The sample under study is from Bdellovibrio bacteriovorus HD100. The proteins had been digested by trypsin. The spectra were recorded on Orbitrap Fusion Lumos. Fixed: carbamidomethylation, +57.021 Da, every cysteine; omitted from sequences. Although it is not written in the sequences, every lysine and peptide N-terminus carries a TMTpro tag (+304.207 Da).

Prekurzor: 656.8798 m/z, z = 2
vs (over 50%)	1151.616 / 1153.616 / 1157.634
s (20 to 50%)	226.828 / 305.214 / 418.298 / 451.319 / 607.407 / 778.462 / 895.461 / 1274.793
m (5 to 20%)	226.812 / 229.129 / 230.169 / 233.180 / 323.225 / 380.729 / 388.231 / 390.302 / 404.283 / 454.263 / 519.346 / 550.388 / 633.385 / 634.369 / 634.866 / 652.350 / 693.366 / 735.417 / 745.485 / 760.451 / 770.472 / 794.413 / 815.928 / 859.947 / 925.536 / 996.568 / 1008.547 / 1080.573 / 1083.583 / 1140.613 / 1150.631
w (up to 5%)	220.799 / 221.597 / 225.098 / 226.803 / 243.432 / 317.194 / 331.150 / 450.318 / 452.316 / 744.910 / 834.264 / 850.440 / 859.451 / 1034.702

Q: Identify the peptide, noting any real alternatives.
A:
1) ITTGTFAAAR: confident

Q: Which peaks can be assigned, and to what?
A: 229.13 = y2-NH3, 305.21 = tag ion, 317.19 = y3, 388.23 = y4, 390.30 = a1, 418.30 = b1, 519.35 = b2, 693.37 = y7, 760.45 = b5-H2O, 778.46 = b5, 794.41 = y8, 895.46 = y9, 925.54 = b6, 996.57 = b7

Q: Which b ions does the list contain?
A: b1, b2, b5, b6 and b7.

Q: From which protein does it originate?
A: Phage related tail fibre protein (Bd2565, Q6MK48), residues 620 to 629.

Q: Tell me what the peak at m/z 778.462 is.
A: m/z 778.462 is assigned as b5, that is, the first 5 residues (ITTGT), charge 1+.